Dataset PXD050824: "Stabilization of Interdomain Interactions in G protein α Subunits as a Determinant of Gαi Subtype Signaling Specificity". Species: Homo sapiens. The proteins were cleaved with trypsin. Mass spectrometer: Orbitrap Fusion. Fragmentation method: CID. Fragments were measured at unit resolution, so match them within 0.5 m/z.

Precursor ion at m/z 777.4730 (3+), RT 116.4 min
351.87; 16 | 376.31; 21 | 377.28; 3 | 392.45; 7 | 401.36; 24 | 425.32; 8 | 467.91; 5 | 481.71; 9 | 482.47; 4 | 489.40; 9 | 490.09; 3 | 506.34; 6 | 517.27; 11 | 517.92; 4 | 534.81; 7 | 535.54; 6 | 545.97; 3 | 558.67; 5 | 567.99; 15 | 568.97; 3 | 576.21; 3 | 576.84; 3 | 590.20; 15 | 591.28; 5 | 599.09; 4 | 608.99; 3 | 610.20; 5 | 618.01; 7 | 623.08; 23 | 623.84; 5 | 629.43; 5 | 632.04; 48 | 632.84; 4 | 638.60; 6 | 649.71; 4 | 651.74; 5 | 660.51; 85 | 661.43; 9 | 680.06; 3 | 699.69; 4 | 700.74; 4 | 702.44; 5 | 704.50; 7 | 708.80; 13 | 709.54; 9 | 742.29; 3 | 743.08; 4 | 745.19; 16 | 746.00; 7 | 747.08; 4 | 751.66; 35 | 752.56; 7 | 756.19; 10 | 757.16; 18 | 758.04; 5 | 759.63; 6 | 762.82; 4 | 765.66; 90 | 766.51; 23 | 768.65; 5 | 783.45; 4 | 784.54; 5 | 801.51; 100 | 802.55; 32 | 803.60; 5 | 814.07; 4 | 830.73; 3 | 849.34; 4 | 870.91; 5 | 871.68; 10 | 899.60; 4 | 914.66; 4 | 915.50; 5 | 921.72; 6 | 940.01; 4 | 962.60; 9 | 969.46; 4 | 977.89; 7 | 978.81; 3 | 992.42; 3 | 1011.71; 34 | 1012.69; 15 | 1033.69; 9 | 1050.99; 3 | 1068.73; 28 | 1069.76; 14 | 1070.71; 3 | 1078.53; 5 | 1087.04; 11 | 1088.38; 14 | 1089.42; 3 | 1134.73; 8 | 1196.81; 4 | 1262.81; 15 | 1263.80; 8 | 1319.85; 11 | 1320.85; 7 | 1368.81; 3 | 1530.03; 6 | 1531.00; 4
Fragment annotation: {"b(2)^2": 351.87, "y(1)": 376.31, "y(1) M+1": 377.28, "y(5)^2": 401.36, "b(3)^2": 425.32, "y(2)": 489.40, "y(7)^2": 506.34, "b(5)^2": 517.27, "b(6)^2": 567.99, "y(9)^2": 599.09, "b(7)-H2O^2": 623.08, "b(7)^2": 632.04, "b(8)^2": 660.51, "b(2)": 702.44, "y(4)": 704.50, "b(9)^2": 708.80, "b(10)^2": 765.66, "y(5)-NH3": 784.54, "y(5)": 801.51, "y(5) M+1": 802.55, "b(11)^2": 814.07, "y(6)": 914.66, "b(13)^2": 921.72, "b(4)": 962.60, "y(7)": 1011.71, "y(7) M+1": 1012.69, "b(5)": 1033.69, "y(8)": 1068.73, "y(8) M+1": 1069.76, "b(6)": 1134.73, "y(9)": 1196.81, "b(7)": 1262.81, "b(7) M+1": 1263.80, "b(8)": 1319.85, "b(8) M+1": 1320.85, "y(11)": 1368.81, "b(10)": 1530.03, "b(10) M+1": 1531.00}
Hits:
* (tmt)-K(tmt)DFIATQGPLPNTLK(tmt), probability 0.99
Monoisotopic mass: 2329.3978 Da
Precursor mass error: -0.3 ppm
Matched intensity: 64%
Species: Homo sapiens
Residues whose order the peaks leave open: K1-D2, N12-T13